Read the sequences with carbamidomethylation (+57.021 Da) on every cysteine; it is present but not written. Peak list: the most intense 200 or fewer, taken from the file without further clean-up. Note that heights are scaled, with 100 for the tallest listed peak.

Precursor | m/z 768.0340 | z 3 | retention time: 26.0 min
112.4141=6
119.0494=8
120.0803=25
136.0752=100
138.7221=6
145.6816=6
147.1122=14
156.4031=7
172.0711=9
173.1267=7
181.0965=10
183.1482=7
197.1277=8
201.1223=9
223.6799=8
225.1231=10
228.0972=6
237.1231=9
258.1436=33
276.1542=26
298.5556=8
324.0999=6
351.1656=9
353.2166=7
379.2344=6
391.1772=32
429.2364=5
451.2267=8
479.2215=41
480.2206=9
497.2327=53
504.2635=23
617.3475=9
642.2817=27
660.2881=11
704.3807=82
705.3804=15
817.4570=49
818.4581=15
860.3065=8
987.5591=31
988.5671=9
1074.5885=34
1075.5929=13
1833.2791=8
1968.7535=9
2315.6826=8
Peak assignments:
* 147.1122 = y1
* 276.1542 = y2
* 391.1772 = y3
* 504.2635 = y4
* 617.3475 = y5
* 704.3807 = y6
* 817.4570 = y7
* 987.5591 = y9
* 1074.5885 = y10
* 225.1231 = b2
* 497.2327 = b5
* 660.2881 = b6
* 258.1436 = y2-H2O
* 479.2215 = b5-H2O
* 642.2817 = b6-H2O
* 860.3065 = b8-NH3
* 197.1277 = a2
* 172.0711 = internal-GN
* 173.1267 = internal-LS-CO
* 201.1223 = internal-LS
* 324.0999 = internal-YC
* 136.0752 = imm(Y)
* 480.2206 = b5-H2O M+1
* 705.3804 = y6 M+1
* 818.4581 = y7 M+1
* 988.5671 = y9 M+1
* 1075.5929 = y10 M+1
Sequences that fit:
- [Gln->pyro-Glu]-QLGNTYCGSTYSGLLSLLDEK	0.99
Mods: cyclisation to pyroglutamate on the N-terminus | Elemental formula: C100H156N24O36S | Bonds covered: 12 of 20 | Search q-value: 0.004 | Protein match: Hydroxymethylglutaryl-CoA synthase A (hgsA, P54872) | Position in protein: 322-342 | Residues the ladder does not order: Q1-L2, G3-T5, C7-Y11, G13-L14

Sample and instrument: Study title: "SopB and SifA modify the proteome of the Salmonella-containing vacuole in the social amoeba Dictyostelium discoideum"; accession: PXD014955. Species listed for the study: Dictyostelium discoideum and Salmonella enterica subsp. enterica serovar Typhimurium str. 14028S. Conditions of this sample: fraction: gel slice 6. The peptides come from proteins digested with trypsin. The mass spectrometer used was Q Exactive, with HCD as the fragmentation method.